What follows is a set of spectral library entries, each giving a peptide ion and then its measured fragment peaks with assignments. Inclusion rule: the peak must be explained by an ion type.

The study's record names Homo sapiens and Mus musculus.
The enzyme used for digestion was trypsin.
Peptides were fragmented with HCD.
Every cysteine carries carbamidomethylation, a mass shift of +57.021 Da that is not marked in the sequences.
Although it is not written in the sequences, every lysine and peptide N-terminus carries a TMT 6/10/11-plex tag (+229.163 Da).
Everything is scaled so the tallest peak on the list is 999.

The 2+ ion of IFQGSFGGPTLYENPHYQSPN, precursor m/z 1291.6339
110.07	255	imm(H)
136.08	145	imm(Y)
207.12	573	internal PH-CO
230.11	322	y2
230.17	999	intact tag
235.12	929	internal PH
301.13	216	internal HY
315.26	310	a1
317.14	255	y3
343.25	678	b1
349.16	129	internal NPH
398.18	231	internal PHY
490.32	481	b2
613.27	191	internal PHYQS
618.38	374	b3
675.40	165	b4
762.43	403	b5
842.37	178	y7
909.49	491	b6
966.52	416	b7
979.47	169	b16-NH3^2+
1023.54	594	b8
1221.66	223	b10
1626.82	172	b13
1740.88	253	b14
Certainty: 99%